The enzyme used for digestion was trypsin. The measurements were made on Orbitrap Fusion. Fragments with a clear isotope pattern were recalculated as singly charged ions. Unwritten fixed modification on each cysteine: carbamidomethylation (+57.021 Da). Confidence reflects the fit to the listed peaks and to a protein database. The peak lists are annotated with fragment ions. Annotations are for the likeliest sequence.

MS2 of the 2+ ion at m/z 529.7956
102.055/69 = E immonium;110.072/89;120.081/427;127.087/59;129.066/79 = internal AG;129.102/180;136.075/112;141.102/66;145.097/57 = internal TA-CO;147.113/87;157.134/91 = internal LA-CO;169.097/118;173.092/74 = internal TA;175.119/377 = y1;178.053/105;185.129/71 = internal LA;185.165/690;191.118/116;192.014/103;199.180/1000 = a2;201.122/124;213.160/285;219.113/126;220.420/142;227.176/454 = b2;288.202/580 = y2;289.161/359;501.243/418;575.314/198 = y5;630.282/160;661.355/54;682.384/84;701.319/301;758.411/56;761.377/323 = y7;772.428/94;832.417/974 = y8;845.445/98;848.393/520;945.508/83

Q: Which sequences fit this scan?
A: LLAGETADLR
Conf.: secure, 99%